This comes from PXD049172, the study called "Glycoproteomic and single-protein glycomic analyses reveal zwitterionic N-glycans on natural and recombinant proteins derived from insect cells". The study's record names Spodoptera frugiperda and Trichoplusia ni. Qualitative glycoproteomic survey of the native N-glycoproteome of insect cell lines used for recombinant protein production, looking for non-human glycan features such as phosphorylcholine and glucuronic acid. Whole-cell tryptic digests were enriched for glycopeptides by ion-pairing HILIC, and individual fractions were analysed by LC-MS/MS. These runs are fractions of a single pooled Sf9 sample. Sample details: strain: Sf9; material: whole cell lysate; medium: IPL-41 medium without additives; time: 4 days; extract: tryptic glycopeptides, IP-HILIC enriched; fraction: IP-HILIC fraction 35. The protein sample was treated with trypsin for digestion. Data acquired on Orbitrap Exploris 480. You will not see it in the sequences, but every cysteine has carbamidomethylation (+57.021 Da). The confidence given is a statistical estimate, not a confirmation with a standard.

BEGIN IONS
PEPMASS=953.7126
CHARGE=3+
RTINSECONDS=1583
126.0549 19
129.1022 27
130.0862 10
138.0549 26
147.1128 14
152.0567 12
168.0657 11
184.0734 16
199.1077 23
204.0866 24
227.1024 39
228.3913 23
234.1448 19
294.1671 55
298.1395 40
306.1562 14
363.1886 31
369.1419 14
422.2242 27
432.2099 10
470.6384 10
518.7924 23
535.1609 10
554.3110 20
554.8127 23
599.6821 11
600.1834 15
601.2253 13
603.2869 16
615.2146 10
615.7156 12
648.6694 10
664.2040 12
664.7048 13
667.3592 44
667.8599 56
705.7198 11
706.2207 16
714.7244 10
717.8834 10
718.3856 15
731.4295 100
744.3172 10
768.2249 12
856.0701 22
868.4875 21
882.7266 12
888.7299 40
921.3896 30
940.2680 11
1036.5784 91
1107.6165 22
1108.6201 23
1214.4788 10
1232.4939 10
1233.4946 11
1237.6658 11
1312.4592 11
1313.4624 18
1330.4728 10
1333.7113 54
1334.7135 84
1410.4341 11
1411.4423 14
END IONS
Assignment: RHS[+79.9663]S[+79.9663]AS[+79.9663]GDEEETPEAPAHPLVSTSK
Confidence: 98%
Modifications: phosphorylation on S3, phosphorylation on S4 and phosphorylation on S6 | Elemental formula: C108H174N33O52P3 | Calculated mass: 2858.1198 Da | Share of listed intensity explained: 71% | Backbone bonds with an ion: 11 of 24 | Measured neutral mass: 2858.116 Da | Order taken from the database: R1-H2, S3-E10, P13-E14, P16-A17, P19-V21, S22-T23
Annotation: [(129.1022, "y(1)-H2O"), (130.0862, "y(1)-NH3"), (147.1128, "y(1)"), (199.1077, "internal TP"), (227.1024, "internal PE"), (234.1448, "y(2)"), (294.1671, "b(2)"), (298.1395, "internal PEA"), (306.1562, "internal PAH"), (363.1886, "b(3)-H3PO4"), (422.2242, "y(4)"), (470.6384, "b(8)-H3PO4++"), (518.7924, "y(10)++"), (535.1609, "b(9)-H3PO4++"), (554.3110, "y(11)++"), (554.8127, "y(11)++ 13C"), (599.6821, "b(10)-H3PO4++"), (600.1834, "b(10)-H3PO4++ 13C"), (601.2253, "b(5)-H3PO4"), (603.2869, "internal PEAPAH"), (648.6694, "b(10)++"), (664.2040, "b(11)-H3PO4++"), (664.7048, "b(11)-H3PO4++ 13C"), (667.3592, "y(13)++"), (667.8599, "y(13)++ 13C"), (714.7244, "b(12)-H3PO4++"), (717.8834, "y(14)++"), (718.3856, "y(14)++ 13C"), (731.4295, "y(7)"), (768.2249, "b(6)-H3PO4"), (868.4875, "y(8)"), (940.2680, "b(8)-H3PO4"), (1036.5784, "y(10)"), (1107.6165, "y(11)"), (1108.6201, "y(11) 13C"), (1333.7113, "y(13)"), (1334.7135, "y(13) 13C")]